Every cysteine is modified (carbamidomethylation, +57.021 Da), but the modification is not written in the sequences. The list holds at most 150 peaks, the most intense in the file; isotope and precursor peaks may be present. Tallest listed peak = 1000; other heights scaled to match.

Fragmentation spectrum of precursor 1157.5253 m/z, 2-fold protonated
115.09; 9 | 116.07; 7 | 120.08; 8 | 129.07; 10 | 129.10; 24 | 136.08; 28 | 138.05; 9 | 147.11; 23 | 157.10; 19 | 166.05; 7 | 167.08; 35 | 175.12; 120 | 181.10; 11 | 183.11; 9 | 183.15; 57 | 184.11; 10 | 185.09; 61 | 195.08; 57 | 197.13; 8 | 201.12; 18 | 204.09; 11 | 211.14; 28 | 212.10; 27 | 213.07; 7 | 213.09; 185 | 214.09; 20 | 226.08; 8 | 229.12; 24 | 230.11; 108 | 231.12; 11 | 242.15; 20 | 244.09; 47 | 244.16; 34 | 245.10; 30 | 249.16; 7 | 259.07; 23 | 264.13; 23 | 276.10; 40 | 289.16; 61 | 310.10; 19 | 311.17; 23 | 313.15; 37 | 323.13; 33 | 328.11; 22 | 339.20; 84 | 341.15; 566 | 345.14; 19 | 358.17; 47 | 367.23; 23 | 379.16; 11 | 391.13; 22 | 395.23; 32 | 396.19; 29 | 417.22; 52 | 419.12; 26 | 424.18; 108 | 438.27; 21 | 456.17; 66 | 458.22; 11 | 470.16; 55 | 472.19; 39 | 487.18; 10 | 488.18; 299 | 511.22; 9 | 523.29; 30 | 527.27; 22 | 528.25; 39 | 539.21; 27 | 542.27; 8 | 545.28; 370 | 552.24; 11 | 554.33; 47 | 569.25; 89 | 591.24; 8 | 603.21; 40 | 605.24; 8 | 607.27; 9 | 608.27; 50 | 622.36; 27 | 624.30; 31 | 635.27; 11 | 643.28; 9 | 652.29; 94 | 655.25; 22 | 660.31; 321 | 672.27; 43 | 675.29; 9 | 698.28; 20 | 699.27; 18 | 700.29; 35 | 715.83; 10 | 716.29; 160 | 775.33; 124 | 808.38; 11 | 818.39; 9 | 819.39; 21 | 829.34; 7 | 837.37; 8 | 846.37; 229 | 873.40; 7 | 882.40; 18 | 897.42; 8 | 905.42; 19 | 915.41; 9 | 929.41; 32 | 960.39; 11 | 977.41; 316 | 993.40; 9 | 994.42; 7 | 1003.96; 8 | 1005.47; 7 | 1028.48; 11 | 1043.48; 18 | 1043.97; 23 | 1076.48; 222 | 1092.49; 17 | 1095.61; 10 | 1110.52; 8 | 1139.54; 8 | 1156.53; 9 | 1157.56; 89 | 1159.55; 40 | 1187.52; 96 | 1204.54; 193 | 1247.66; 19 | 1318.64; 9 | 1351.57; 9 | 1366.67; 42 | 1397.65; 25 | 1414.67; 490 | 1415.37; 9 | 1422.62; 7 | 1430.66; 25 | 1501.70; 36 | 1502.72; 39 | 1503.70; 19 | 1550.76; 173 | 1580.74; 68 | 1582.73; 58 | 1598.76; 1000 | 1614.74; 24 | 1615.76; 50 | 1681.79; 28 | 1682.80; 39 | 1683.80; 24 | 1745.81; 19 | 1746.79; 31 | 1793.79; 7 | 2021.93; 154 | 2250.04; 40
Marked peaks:
- internal-PS-CO, 157.10
- internal-PS-H2O, 167.08
- y1, 175.12
- internal-PI-CO, 183.15
- internal-PS, 185.09
- a2, 201.12
- internal-PI, 211.14
- internal-DP, 213.09
- internal-DP isotope, 214.09
- b2, 229.12
- internal-VM, 231.12
- internal-IQ, 242.15
- internal-DQ, 244.09
- internal-M(+15.99)P, 245.10
- internal-QM(+15.99), 276.10
- y2, 289.16
- internal-DPD, 328.11
- internal-PIQ, 339.20
- internal-PDQ, 341.15
- internal-DQM(+15.99), 391.13
- internal-PSPI, 395.23
- y3, 417.22
- internal-PIQV, 438.27
- internal-DPDQ, 456.17
- internal-PDQM(+15.99), 488.18
- internal-PSPIQ, 523.29
- y4-H2O, 527.27
- y4-NH3, 528.25
- y4, 545.28
- b5, 569.25
- internal-PSPIQV, 622.36
- y5-NH3, 643.28
- b6-CH4SO, 652.29
- y5, 660.31
- internal-PDQM(+15.99)PS, 672.27
- b6-H2O, 698.28
- b6-NH3, 699.27
- b6, 716.29
- y6, 775.33
- y7-NH3, 829.34
- y7, 846.37
- y15 2+, 873.40
- y8-NH3, 960.39
- y8, 977.41
- y18 2+, 1043.48
- y9, 1076.48
- b10-H2O, 1092.49
- b10, 1110.52
- y10-NH3, 1187.52
- y10, 1204.54
- y12-NH3, 1397.65
- y12, 1414.67
- y13, 1501.70
- y14-H2O, 1580.74
- y14, 1598.76
- y15-CH4SO, 1681.79
- y15-CH4SO isotope, 1682.80
- y15-CH4SO 2nd isotope, 1683.80
- y15, 1745.81
- y18-CH4SO, 2021.93
Candidate: LDPDQM(+15.99)PSPIQVMADDQQNR (very high)
Monoisotopic mass: 2313.0365 Da
Share of listed intensity explained: 74%
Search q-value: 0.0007
Residues whose order the peaks leave open: L1-D2, P3-Q5, P9-I10

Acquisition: Organisms in this study: Spodoptera frugiperda and Trichoplusia ni. Conditions of this sample: strain: Sf21; material: cells; extract: tryptic peptides, high pH reversed-phase prefractionated; method: MaxQuant Andromeda peak list, HCD FTMS. enzyme=trypsin. Peaks come from MaxQuant's processed lists, in which most multiply charged fragments are given as 1+.